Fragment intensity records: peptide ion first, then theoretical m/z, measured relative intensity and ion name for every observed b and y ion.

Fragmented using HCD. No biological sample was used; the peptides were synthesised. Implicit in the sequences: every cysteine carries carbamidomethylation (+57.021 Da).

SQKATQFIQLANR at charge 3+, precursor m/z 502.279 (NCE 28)
175.119[5] <y1+>
216.098[7] <b2+>
237.145[2] <y4++>
289.162[7] <y2+>
301.174[2] <y5++>
322.672[6] <b6++>
344.193[2] <b3+>
357.716[3] <y6++>
360.199[33] <y3+>
396.206[13] <b7++>
415.230[2] <b4+>
452.748[3] <b8++>
473.283[50] <y4+>
516.278[3] <b5+>
516.777[2] <b9++>
601.342[100] <y5+>
644.336[18] <b6+>
645.370[8] <y11++>
714.426[14] <y6+>
791.405[33] <b7+>
861.494[5] <y7+>
904.489[5] <b8+>
1032.547[2] <b9+>

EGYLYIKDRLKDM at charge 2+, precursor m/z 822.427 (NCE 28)
187.071[9] <b2+>
350.135[57] <b3+>
393.180[13] <y3+>
463.219[25] <b4+>
591.321[24] <y9++>
626.282[19] <b5+>
647.863[32] <y10++>
662.365[29] <y5+>
690.388[100] <b11++>
729.395[25] <y11++>
747.901[96] <b12++>
757.905[29] <y12++>
777.392[34] <y6+>
905.487[63] <y7+>
982.488[13] <b8+>
1018.571[60] <y8+>
1181.635[71] <y9+>
1251.673[7] <b10+>
1294.719[10] <y10+>

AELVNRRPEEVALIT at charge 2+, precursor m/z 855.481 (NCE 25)
201.087[5] <b2+>
233.150[7] <y2+>
314.171[6] <b3+>
413.239[3] <b4+>
420.246[2] <b7++>
533.294[39] <b9++>
592.343[2] <y10++>
597.815[22] <b10++>
645.382[2] <y6+>
647.349[11] <b11++>
682.868[19] <b12++>
683.383[15] <b6+>
739.410[44] <b13++>
755.441[84] <y13++>
795.952[100] <b14++>
839.485[13] <b7+>
871.477[4] <y8+>
1027.578[3] <y9+>
1065.580[2] <b9+>
1297.722[2] <y11+>

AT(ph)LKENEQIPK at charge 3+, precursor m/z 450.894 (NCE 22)
147.113[10] <y1+>
244.166[55] <y2+>
253.058[8] <b2+>
357.250[14] <y3+>
433.686[2] <b7++>
485.308[17] <y4+>
493.269[35] <y8++>
497.716[5] <b8++>
549.811[100] <y9++>
554.258[4] <b9++>
640.318[15] <y10++>
728.394[4] <y6+>
857.436[15] <y7+>
994.424[5] <b8+>

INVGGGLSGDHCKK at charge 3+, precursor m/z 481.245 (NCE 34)
147.113[28] <y1+>
228.134[100] <b2+>
275.208[5] <y2+>
416.193[26] <y7++>
435.238[25] <y3+>
472.735[12] <y8++>
501.245[19] <y9++>
529.756[26] <y10++>
558.267[88] <y11++>
572.297[51] <y4+>
607.801[31] <y12++>
664.822[12] <y13++>
687.324[5] <y5+>
744.346[42] <y6+>
831.378[94] <y7+>
944.462[5] <y8+>
1001.483[13] <y9+>
1058.505[14] <y10+>
1115.526[57] <y11+>

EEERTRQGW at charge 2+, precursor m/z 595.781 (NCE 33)
205.097[17] <y1+>
259.092[4] <b2+>
262.119[20] <y2+>
390.177[4] <y3+>
401.196[11] <b6++>
402.217[30] <y6++>
465.225[6] <b7++>
466.738[100] <y7++>
493.736[22] <b8++>
531.260[35] <y8++>
544.236[6] <b4+>
546.278[5] <y4+>
647.326[22] <y5+>
801.385[5] <b6+>